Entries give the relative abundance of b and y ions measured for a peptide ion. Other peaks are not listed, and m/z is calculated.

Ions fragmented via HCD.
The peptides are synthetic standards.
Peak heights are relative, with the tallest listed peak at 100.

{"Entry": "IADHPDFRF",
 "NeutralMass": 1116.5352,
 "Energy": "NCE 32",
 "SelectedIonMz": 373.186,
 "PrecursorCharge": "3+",
 "masses": [166.09, 322.19, 409.70, 469.26, 502.73, 534.27, 681.34],
 "heights": [44, 37, 15, 81, 11, 13, 100],
 "label": ["y1", "y2", "y6++", "y3", "y8++", "b5", "y5"]}

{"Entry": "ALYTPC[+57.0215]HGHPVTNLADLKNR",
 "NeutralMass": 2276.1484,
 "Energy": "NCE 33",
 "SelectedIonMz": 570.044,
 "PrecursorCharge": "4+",
 "masses": [175.12, 185.13, 209.13, 265.67, 289.16, 323.19, 348.19, 358.71, 414.24, 415.25, 417.26, 449.24, 472.27, 522.79, 524.62, 530.34, 577.96, 610.31, 620.85, 644.00, 645.37, 689.38, 698.35, 716.40, 717.89, 724.84, 781.38, 786.42, 829.49, 866.44, 914.97, 943.53, 965.49, 1044.58, 1143.65, 1240.70],
 "heights": [14, 29, 2, 15, 7, 4, 8, 4, 5, 4, 11, 4, 3, 10, 6, 18, 12, 100, 31, 31, 24, 4, 11, 26, 7, 3, 3, 11, 7, 6, 31, 10, 3, 20, 3, 9],
 "label": ["y1", "b2", "y3++", "y4++", "y2", "y5++", "b3", "y6++", "y11+++", "y7++", "y3", "b4", "y8++", "y9++", "y14+++", "y4", "y15+++", "y16+++", "y11++", "y17+++", "y5", "y12++", "y18+++", "y6", "y13++", "b13++", "b14++", "y14++", "y7", "y15++", "y16++", "y8", "y17++", "y9", "y10", "y11"]}

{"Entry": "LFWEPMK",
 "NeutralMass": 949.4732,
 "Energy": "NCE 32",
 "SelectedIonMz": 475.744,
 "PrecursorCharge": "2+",
 "masses": [147.11, 261.16, 278.15, 375.21, 419.20, 504.25, 690.33, 837.40],
 "heights": [11, 9, 7, 100, 2, 9, 49, 27],
 "label": ["y1", "b2", "y2", "y3", "y6++", "y4", "y5", "y6"]}

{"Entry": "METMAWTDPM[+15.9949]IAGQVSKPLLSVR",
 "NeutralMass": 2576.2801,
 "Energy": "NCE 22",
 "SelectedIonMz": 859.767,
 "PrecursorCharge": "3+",
 "masses": [261.09, 362.14, 493.18, 564.22, 592.36, 627.88, 750.29, 806.47, 863.98, 914.50, 966.37, 1007.54, 1043.06, 1108.58, 1159.11, 1202.09],
 "heights": [20, 22, 5, 24, 5, 5, 17, 32, 34, 90, 6, 100, 54, 22, 29, 5],
 "label": ["b2", "b3", "b4", "b5", "y11++", "y12++", "b6", "y15++", "y16++", "y17++", "b8", "y18++", "y19++", "y20++", "y21++", "b22++"]}

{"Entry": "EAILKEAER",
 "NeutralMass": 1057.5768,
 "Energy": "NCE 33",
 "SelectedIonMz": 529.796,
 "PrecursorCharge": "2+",
 "masses": [175.12, 201.09, 304.16, 314.17, 316.67, 373.21, 375.20, 427.26, 429.76, 465.27, 504.24, 555.35, 632.34, 684.39, 745.42, 755.43, 858.50, 929.54],
 "heights": [23, 62, 4, 36, 15, 25, 24, 3, 31, 23, 64, 1, 100, 2, 87, 1, 19, 2],
 "label": ["y1", "b2", "y2", "b3", "y5++", "y6++", "y3", "b4", "y7++", "y8++", "y4", "b5", "y5", "b6", "y6", "b7", "y7", "y8"]}

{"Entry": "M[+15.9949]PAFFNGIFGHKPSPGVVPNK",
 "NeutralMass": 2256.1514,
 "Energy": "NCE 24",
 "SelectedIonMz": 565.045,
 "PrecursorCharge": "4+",
 "masses": [147.11, 245.10, 261.16, 316.13, 355.71, 358.21, 387.22, 406.23, 447.76, 455.25, 457.28, 463.20, 492.95, 511.80, 511.96, 548.94, 549.97, 556.35, 580.33, 598.99, 600.97, 608.84, 610.27, 613.37, 633.99, 648.02, 671.70, 682.38, 704.05, 710.42, 724.31, 738.92, 767.43, 774.38, 781.33, 824.45, 894.42, 894.50, 897.99, 900.95, 950.48, 1022.60, 1041.49],
 "heights": [4, 8, 1, 4, 14, 20, 1, 2, 1, 30, 6, 4, 2, 2, 4, 1, 10, 2, 9, 3, 4, 25, 3, 5, 3, 10, 11, 100, 12, 4, 2, 3, 5, 6, 40, 2, 11, 11, 2, 1, 1, 1, 1],
 "label": ["y1", "b2", "y2", "b3", "y7++", "y3", "y11+++", "y12+++", "y9++", "y13+++", "y4", "b4", "y14+++", "y10++", "y15+++", "b15+++", "y16+++", "y5", "y11++", "y17+++", "b17+++", "y12++", "b5", "y6", "b18+++", "y18+++", "y19+++", "y13++", "y20+++", "y7", "b6", "y14++", "y15++", "b14++", "b7", "y16++", "b8", "y9", "y17++", "b17++", "b18++", "y10", "b9"]}

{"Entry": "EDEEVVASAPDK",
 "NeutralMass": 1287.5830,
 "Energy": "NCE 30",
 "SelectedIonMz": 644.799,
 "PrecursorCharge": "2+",
 "masses": [147.11, 245.08, 262.14, 344.19, 359.19, 374.12, 430.23, 503.16, 517.26, 588.30, 602.23, 687.37, 701.30, 786.44, 915.48, 1044.52],
 "heights": [10, 19, 5, 2, 59, 16, 21, 16, 30, 78, 8, 100, 4, 36, 14, 9],
 "label": ["y1", "b2", "y2", "y7++", "y3", "b3", "y4", "b4", "y5", "y6", "b5", "y7", "b6", "y8", "y9", "y10"]}

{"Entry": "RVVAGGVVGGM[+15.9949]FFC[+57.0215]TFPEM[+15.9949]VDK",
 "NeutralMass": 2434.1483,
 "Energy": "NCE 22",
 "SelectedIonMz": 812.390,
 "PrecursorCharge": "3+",
 "masses": [147.11, 262.14, 355.25, 361.21, 367.67, 398.25, 426.28, 426.76, 441.21, 491.73, 500.27, 508.24, 571.75, 573.81, 637.29, 639.39, 645.28, 647.34, 718.81, 727.36, 734.34, 738.46, 777.88, 792.33, 795.48, 820.84, 849.35, 851.42, 852.51, 881.41, 898.89, 964.46, 982.46, 999.54, 1037.98, 1087.52, 1142.49, 1146.61, 1289.55, 1293.68, 1436.62, 1453.71, 1701.82],
 "heights": [4, 17, 6, 8, 10, 4, 4, 8, 5, 4, 28, 6, 13, 30, 3, 19, 14, 31, 10, 18, 100, 28, 18, 4, 9, 6, 10, 33, 9, 34, 8, 4, 35, 21, 7, 10, 42, 17, 17, 14, 9, 4, 4],
 "label": ["y1", "y2", "b3", "y3", "y6++", "b9++", "b4", "b10++", "y7++", "y8++", "b11++", "y4", "y9++", "b12++", "y5", "b7", "y10++", "b13++", "y11++", "b14++", "y6", "b8", "b15++", "y12++", "b9", "y13++", "y14++", "b16++", "b10", "y7", "y15++", "b18++", "y8", "b11", "b19++", "b20++", "y9", "b12", "y10", "b13", "y11", "b14", "b16"]}

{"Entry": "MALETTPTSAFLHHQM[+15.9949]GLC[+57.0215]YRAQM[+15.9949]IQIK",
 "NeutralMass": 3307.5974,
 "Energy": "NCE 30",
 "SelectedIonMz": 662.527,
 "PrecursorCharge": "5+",
 "masses": [147.11, 203.08, 260.20, 316.17, 388.26, 445.21, 513.25, 546.26, 591.29, 636.98, 647.31, 661.65, 663.84, 682.67, 720.36, 744.36, 769.38, 769.38, 793.06, 821.39, 822.07, 822.41, 833.41, 845.41, 855.76, 886.44, 888.11, 921.79, 954.97, 955.47, 998.49, 1023.50],
 "heights": [21, 86, 12, 21, 3, 10, 2, 5, 7, 9, 14, 6, 35, 15, 13, 6, 27, 27, 20, 6, 38, 69, 6, 7, 23, 13, 100, 12, 10, 22, 10, 6],
 "label": ["y1", "b2", "y2", "b3", "y3", "b4", "b14+++", "b5", "y14+++", "y15+++", "b6", "b18+++", "y10++", "y16+++", "y17+++", "b7", "b14++", "y18+++", "y19+++", "b21+++", "y20+++", "y13++", "b15++", "b8", "y21+++", "y14++", "y22+++", "y23+++", "y15++", "y24+++", "y25+++", "y16++"]}